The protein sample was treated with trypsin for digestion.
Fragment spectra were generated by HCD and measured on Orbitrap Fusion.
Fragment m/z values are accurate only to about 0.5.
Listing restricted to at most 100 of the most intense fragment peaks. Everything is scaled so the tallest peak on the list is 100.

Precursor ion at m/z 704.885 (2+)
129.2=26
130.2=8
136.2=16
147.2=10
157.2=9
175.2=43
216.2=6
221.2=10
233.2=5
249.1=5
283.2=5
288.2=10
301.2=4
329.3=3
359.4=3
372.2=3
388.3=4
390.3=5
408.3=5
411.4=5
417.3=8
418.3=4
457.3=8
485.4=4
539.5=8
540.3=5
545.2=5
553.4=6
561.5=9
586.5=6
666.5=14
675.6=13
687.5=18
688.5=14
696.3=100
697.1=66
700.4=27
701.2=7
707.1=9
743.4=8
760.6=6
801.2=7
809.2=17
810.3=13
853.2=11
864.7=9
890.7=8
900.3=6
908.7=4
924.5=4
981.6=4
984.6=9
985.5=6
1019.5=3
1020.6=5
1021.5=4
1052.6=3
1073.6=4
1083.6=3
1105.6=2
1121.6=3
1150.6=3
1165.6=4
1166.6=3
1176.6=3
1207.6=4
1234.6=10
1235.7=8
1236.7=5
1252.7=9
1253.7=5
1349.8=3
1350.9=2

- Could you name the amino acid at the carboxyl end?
  R, arginine.

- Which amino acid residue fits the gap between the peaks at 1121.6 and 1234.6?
  Gap 113.0: leucine or isoleucine (L/I), residue mass 113.1.

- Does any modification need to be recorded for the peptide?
  No, there is none to report.

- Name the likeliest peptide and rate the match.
  1. RSIQEELQHLR, probability 99%

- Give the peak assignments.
  a1 = 129.2, y1-H2O = 157.2, y1 = 175.2, a2 = 216.2, y2 = 288.2, a3 = 329.3, y3-NH3 = 408.3, a4 = 457.3, b4 = 485.4, y4 = 553.4, b9^2 = 561.5, y5 = 666.5, parent-H2O^2 = 696.3, b6 = 743.4, y7 = 924.5, b8 = 984.6, b8 M+1 = 985.5, y8 = 1052.6, b9 = 1121.6, y9 = 1165.6, y9 M+1 = 1166.6, b10 = 1234.6, y10 = 1252.7, y10 M+1 = 1253.7

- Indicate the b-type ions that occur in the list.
  b4, b6, b8, b9 and b10.

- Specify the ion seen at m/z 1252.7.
  Identity of m/z 1252.7: y10 - the last 10 residues (SIQEELQHLR), charge 1+.